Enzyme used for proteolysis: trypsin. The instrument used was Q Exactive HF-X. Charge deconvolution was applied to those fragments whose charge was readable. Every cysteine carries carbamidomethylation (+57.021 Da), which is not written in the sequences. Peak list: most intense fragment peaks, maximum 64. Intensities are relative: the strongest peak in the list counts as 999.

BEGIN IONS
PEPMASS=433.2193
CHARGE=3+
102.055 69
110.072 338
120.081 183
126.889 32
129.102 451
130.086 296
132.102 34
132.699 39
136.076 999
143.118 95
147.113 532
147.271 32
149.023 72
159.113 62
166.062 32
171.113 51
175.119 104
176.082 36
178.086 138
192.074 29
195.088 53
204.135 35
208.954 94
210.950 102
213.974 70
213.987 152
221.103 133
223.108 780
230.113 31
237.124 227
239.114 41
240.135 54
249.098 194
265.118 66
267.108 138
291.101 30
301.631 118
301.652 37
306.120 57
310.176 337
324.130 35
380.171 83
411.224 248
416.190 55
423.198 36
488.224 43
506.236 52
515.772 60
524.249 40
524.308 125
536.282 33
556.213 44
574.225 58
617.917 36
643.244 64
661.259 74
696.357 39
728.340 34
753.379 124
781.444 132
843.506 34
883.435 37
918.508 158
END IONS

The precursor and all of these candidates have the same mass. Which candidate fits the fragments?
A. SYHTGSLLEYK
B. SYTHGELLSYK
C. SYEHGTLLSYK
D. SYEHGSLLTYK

SYEHGSLLTYK, candidate D. The b and y ions that match come to 2 for A, 2 for B, 5 for C and 8 for D.

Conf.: high, 99%
Fragment ions: 102.055 Imm-E | 110.072 Imm-H | 129.102 y1-18 | 130.086 y1-17 | 136.076 Imm-Y | 147.113 y1 | 195.088 int HG | 223.108 a2 | 237.124 int TY-28 | 239.114 int EH-28 | 249.098 int EH-18 | 265.118 int TY | 267.108 int EH | 306.120 int EHG-18 | 310.176 y2 | 324.130 int EHG | 411.224 y3 | 524.308 y4 | 556.213 b5-18 | 574.225 b5 | 643.244 b6-18 | 661.259 b6 | 781.444 y7 | 918.508 y8